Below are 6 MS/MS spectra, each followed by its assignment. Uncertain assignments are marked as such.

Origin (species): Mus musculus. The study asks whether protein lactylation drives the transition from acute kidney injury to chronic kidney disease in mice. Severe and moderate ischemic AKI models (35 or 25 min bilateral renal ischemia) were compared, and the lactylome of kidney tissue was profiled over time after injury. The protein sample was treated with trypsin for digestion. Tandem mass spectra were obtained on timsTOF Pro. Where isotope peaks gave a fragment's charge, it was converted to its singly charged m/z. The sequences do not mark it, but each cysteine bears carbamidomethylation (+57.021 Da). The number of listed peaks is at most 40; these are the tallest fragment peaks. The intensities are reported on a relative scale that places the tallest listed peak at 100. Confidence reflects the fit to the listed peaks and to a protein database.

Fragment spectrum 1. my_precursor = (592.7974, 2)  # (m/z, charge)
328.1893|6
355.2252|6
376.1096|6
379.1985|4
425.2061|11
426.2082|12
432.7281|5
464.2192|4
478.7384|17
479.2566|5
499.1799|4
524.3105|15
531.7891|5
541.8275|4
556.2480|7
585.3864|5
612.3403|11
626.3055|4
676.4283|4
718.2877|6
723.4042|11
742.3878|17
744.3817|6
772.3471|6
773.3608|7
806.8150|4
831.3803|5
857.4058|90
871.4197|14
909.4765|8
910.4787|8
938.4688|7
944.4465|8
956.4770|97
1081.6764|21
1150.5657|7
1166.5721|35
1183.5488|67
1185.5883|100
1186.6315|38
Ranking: {"EVVDMSK[hydroxyisobutyryl]YK": "likely, 70%", "EVVDMSKYK[hydroxyisobutyryl]": "long shot, 20%"}
These differ only in where the modification sits.
Protein's organism: Mus musculus
Fragment assignments (first sequence): b3 (328.1893), b4-H2O (425.2061), y7(2+) (478.7384), y3 (524.3105), b5-H2O (556.2480), y5 (742.3878), y6 (857.4058), y7-H2O (938.4688), y7 (956.4770)

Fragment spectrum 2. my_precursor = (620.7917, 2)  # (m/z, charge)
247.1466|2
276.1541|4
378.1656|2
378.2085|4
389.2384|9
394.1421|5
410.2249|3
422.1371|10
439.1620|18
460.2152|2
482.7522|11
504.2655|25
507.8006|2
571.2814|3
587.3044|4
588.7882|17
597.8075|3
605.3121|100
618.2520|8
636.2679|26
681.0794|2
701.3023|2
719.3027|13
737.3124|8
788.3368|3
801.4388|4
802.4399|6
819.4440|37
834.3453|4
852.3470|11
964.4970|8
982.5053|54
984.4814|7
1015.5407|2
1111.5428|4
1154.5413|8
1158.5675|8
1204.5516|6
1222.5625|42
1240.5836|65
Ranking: unassigned

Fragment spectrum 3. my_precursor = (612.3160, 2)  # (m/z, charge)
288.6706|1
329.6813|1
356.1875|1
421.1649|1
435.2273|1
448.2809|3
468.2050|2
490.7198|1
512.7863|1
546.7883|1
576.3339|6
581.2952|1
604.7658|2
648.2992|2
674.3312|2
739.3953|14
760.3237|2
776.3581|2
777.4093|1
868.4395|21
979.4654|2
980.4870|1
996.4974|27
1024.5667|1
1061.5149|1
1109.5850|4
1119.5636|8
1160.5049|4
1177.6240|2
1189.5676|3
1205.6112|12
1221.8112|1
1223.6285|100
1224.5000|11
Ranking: {"NLQEYQSK[hydroxyisobutyryl]K": "likely, 80%", "NLQEYQSKK[hydroxyisobutyryl]": "long shot, 10%"}
These differ only in where the modification sits.
Protein's organism: Mus musculus
Fragment assignments (first sequence): y4(2+) (288.6706), b3 (356.1875), y3 (448.2809), b4-NH3 (468.2050), y8-NH3(2+) (546.7883), y4 (576.3339), b5 (648.2992), y5 (739.3953), b6 (776.3581), y6 (868.4395), y7-NH3 (979.4654), y7 (996.4974), y8 (1109.5850), prec (1223.6285)

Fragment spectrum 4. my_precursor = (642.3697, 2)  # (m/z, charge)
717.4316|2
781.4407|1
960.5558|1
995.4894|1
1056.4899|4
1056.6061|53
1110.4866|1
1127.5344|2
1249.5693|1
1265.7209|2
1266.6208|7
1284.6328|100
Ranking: {"NLPELK[hydroxyisobutyryl]TAVGR": "toss-up, 40%"}
Fragment assignments: y6 (717.4316), b6 (781.4407), y9 (1056.6061)

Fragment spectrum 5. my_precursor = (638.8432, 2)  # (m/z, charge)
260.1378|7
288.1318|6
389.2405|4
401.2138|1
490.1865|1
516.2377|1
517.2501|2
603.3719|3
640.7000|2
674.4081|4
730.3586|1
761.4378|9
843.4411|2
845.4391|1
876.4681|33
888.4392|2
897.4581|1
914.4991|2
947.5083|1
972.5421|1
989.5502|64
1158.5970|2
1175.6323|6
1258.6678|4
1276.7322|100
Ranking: {"TWLDSAK[hydroxyisobutyryl]EIK": "very likely, 90%"}
Modifications: hydroxyisobutyrylation on K7
Precursor mass error: +0.6 ppm
Protein's organism: Mus musculus
Fragment assignments: a2 (260.1378), b2 (288.1318), y3 (389.2405), b3 (401.2138), b4 (516.2377), y4 (603.3719), y5 (674.4081), y6 (761.4378), y7 (876.4681), b7 (888.4392), y8 (989.5502), y9-NH3 (1158.5970), y9 (1175.6323)

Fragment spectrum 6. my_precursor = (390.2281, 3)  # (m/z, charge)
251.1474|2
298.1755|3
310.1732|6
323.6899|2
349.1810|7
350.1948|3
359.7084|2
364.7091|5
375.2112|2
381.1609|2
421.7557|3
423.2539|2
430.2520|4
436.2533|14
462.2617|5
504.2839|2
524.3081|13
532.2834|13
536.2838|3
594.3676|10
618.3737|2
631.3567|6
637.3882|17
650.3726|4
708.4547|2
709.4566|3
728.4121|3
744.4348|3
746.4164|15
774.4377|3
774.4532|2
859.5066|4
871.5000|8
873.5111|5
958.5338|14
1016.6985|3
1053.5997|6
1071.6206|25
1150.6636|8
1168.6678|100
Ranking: {"PLSPHLTIYK": "very likely, 90%"}
Modifications: none
Precursor mass error: -2.3 ppm
Fragment assignments: internal-HL (251.1474), b3 (298.1755), y2 (310.1732), b7-H2O(2+) (364.7091), y3 (423.2539), b8(2+) (430.2520), y7(2+) (436.2533), y4 (524.3081), b5 (532.2834), y5 (637.3882), b7-H2O (728.4121), b7 (746.4164), y6 (774.4532), b8 (859.5066), y7 (871.5000), y8 (958.5338), y9-H2O (1053.5997), y9 (1071.6206), prec (1168.6678)